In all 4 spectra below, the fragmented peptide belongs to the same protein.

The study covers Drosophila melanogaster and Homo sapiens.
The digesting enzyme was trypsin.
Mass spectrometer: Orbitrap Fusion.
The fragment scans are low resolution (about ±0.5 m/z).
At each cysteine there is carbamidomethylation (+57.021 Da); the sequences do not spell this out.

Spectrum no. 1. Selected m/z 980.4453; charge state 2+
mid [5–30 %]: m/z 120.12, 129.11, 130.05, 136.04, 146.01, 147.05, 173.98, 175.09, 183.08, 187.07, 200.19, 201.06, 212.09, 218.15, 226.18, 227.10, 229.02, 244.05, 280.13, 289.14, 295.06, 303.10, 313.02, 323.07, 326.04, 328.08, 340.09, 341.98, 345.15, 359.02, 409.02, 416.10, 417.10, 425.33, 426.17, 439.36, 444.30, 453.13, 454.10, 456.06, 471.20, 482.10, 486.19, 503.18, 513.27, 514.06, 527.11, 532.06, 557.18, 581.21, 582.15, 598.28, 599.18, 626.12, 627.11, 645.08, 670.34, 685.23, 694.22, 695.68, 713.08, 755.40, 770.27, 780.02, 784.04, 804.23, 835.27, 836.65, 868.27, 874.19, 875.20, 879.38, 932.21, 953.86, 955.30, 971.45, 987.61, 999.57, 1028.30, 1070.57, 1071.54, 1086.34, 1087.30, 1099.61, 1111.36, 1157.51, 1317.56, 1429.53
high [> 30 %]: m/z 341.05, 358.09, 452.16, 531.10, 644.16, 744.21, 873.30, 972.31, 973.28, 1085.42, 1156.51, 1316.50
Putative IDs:
  (ac)-MENNICAIVEYEYAAK, probability 99%
Peak assignments:
147.05 y1 +K
218.15 y2 +A
289.14 y3 +A
452.16 y4 +Y
581.21 y5 +E
744.21 y6 +Y
873.30 y7 +E
972.31 y8 +V
1085.42 y9 +I
1156.51 y10 +A
1316.50 y11 +C
1429.53 y12 +I
173.98 b1 +(ac)-M
303.10 b2 +E
417.10 b3 +N
531.10 b4 +N
644.16 b5 +I
804.23 b6 +C
129.11 y1-H2O
200.19 y2-H2O
201.06 y2-NH3
955.30 y8-NH3
514.06 b4-NH3
626.12 b5-H2O
627.11 b5-NH3
146.01 a1
503.18 a4
971.45 prec-H2O²⁺
136.04 imm(Y)
453.13 y4 isotope
532.06 b4 isotope
645.08 b5 isotope
874.19 y7 isotope
973.28 y8 isotope
1086.34 y9 isotope
1157.51 y10 isotope
1317.56 y11 isotope

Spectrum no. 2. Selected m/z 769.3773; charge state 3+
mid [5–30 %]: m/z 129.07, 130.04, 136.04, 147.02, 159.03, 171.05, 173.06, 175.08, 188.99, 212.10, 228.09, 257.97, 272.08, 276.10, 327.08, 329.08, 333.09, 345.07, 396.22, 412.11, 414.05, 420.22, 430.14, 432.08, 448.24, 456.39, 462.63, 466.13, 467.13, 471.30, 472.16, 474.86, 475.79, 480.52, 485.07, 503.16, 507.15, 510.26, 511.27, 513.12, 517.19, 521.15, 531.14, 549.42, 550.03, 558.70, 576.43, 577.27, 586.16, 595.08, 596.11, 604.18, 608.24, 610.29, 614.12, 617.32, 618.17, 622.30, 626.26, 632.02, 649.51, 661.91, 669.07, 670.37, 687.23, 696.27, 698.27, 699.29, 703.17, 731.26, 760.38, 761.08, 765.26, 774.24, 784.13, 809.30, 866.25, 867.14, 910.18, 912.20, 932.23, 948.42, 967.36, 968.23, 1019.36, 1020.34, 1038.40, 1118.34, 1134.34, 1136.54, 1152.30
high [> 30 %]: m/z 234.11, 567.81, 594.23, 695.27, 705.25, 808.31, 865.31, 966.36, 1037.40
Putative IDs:
  SSTSSATTSSATTVATGLTSSSVSK, probability 99%
Peak assignments:
147.02 y1 +K
234.11 y2 +S
333.09 y3 +V
420.22 y4 +S
507.15 y5 +S
594.23 y6 +S
695.27 y7 +T
808.31 y8 +L
865.31 y9 +G
966.36 y10 +T
1037.40 y11 +A
1136.54 y12 +V
276.10 b3 +SST
521.15 b6 +SSA
948.42 y10-H2O
257.97 b3-H2O
345.07 b4-H2O
432.08 b5-H2O
604.18 b7-H2O
705.25 y15²⁺ or b8-H2O
595.08 y6 isotope
696.27 y7 isotope
809.30 y8 isotope
866.25 y9 isotope
967.36 y10 isotope
1038.40 y11 isotope

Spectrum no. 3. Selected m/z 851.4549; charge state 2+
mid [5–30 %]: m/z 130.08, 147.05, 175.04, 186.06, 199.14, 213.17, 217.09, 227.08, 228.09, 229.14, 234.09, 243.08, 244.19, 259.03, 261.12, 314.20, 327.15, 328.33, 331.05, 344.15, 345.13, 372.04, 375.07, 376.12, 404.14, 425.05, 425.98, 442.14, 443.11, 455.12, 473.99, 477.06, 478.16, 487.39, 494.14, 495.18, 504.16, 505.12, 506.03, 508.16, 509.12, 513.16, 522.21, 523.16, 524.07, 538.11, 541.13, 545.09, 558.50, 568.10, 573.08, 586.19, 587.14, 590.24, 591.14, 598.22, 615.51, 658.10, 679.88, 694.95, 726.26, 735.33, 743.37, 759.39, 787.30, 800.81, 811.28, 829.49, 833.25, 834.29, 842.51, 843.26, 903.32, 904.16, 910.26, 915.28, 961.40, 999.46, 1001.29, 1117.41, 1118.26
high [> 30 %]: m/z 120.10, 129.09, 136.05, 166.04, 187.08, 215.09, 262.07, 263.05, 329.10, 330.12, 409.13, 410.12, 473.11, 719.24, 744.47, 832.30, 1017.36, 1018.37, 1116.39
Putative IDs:
  TIEELVNALKSEAER, probability 99%
Peak assignments:
175.04 y1 +R
375.07 y3 +AE
504.16 y4 +E
591.14 y5 +S
719.24 y6 +K
832.30 y7 +L
903.32 y8 +A
1017.36 y9 +N
1116.39 y10 +V
679.88 y12²⁺ +EL
744.47 y13²⁺ +E
800.81 y14²⁺ +I
215.09 b2 +TI
344.15 b3 +E
473.11 b4 +E
586.19 b5 +L
999.46 y9-H2O
455.12 b4-H2O
568.10 b5-H2O
187.08 a2
842.51 prec-H2O²⁺
904.16 y8 isotope
1018.37 y9 isotope
1117.41 y10 isotope

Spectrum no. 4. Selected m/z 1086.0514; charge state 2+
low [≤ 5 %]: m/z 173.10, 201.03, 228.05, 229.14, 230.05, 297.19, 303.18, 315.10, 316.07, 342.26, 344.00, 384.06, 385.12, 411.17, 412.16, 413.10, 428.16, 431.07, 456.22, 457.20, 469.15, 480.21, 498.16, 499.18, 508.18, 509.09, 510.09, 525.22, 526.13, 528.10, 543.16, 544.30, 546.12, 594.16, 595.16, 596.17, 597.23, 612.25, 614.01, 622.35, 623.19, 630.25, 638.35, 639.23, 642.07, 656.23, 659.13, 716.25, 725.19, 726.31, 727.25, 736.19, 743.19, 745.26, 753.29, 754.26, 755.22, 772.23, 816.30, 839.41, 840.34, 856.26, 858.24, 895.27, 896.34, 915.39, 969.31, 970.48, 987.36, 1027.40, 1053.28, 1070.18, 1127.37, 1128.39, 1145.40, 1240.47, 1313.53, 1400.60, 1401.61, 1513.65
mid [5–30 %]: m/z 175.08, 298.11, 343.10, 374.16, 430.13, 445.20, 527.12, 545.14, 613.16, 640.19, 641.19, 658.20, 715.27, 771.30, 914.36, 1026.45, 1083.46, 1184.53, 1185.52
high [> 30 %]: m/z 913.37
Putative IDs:
  DSLNDILSETGLPTGNVAAQR, probability 90%
  DSLNDILSETGLPTNGVAAQR, probability 5%
Two adjacent residues could be the other way round.
Peak assignments, taking the likeliest candidate:
303.18 y2 +QR
374.16 y3 +A
445.20 y4 +A
544.30 y5 +V
715.27 y7 +GN
816.30 y8 +T
913.37 y9 +P
1026.45 y10 +L
1083.46 y11 +G
1184.53 y12 +T
1313.53 y13 +E
1400.60 y14 +S
316.07 b3 +DSL
430.13 b4 +N
545.14 b5 +D
771.30 b7 +IL
858.24 b8 +S
428.16 y4-NH3
526.13 y5-H2O
896.34 y9-NH3
298.11 b3-H2O
412.16 b4-H2O
753.29 b7-H2O
754.26 b7-NH3
969.31 b9-H2O
1127.37 b11-H2O
630.25 a6
658.20 b6 or y6
431.07 b4 isotope
546.12 b5 isotope
716.25 y7 isotope
755.22 b7-NH3 isotope
772.23 b7 isotope
914.36 y9 isotope
1027.40 y10 isotope
1185.52 y12 isotope
1401.61 y14 isotope

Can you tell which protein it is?
CIN85 and CD2AP related, isoform J (cindr, A0A0B4KI34, Drosophila melanogaster).

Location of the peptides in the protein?
MENNICAIVEYEYAAK (1-16), DSLNDILSETGLPTGNVAAQR (470-490), SSTSSATTSSATTVATGLTSSSVSK (517-541), TIEELVNALKSEAER (909-923).

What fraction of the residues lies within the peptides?
A total of 77 of 941 residues (8%).